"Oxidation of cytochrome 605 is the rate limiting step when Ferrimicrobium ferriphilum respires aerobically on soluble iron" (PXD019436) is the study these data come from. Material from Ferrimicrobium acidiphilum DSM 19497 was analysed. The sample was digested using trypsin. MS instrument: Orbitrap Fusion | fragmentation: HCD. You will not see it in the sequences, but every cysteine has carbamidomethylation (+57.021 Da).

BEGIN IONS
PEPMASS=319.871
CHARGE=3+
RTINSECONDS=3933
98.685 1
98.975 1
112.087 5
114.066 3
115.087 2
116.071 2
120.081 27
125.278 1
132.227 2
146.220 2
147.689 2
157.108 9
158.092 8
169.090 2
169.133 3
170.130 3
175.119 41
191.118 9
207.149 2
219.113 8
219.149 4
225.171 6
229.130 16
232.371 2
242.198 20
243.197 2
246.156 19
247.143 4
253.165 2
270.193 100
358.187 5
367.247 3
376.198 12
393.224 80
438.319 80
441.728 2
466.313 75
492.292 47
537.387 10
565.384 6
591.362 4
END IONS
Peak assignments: 175.119 is y1, 246.156 is y2, 393.224 is y3, 492.292 is y4, 591.362 is y5, 270.193 is b2, 367.247 is b3, 466.313 is b4, 565.384 is b5, 157.108 is y1-H2O, 158.092 is y1-NH3, 229.130 is y2-NH3, 376.198 is y3-NH3, 253.165 is b2-NH3, 242.198 is a2, 438.319 is a4, 537.387 is a5, 191.118 is internal-FA-CO, 219.113 is internal-FA, 219.149 is internal-VF-CO, 247.143 is internal-VF, 112.087 is R-NH3 immonium, 120.081 is F immonium
Candidates:
#1 RIPVVFAR (0.99)
PTMs: none
Elemental formula: C45H76N14O9
Bond coverage: 6 of 7
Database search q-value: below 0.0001
Protein match: Protein translocase subunit SecY (secY, A0A0D8FYR4)
Protein positions: 241-248
Protein's organism: Ferrimicrobium acidiphilum